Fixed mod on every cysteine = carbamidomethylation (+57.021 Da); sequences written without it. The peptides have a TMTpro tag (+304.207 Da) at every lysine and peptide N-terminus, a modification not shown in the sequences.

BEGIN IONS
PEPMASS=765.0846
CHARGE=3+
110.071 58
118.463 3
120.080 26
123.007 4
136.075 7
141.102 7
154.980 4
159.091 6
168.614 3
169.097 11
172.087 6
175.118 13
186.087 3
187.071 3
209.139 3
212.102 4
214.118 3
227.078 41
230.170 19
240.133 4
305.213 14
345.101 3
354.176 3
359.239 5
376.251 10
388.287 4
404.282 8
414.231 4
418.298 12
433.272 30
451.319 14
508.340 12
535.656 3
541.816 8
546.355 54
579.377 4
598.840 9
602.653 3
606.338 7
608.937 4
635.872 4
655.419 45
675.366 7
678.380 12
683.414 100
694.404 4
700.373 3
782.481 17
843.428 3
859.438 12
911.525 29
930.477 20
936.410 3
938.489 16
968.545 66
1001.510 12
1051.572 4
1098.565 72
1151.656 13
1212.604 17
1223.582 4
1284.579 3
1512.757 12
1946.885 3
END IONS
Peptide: QIHVEGLNPAANAWEAIR - confident, 99%
Modifications: only the fixed ones
Chemical formula: C96[13C]7H162N28[15N]2O29
Identified fragments: {"immonium H": 110.071, "int. PA-CO": 141.102, "immonium W": 159.091, "int. PA": 169.097, "y1": 175.118, "int. AN": 186.087, "int. EG": 187.071, "int. NP": 212.102, "int. PAA": 240.133, "cleaved tag": 305.213, "int. NPAA": 354.176, "y3": 359.239, "b1": 433.272, "b2": 546.355, "a3": 655.419, "b3": 683.414, "b4": 782.481, "y7": 859.438, "b5": 911.525, "y8": 930.477, "b6": 968.545, "y9": 1001.510, "y10": 1098.565, "y11": 1212.604}

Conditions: Digestion: trypsin. The mass spectrometer used for acquisition was Orbitrap Exploris 480. The peak lists were processed by MaxQuant, which moves fragments of known charge to their 1+ m/z.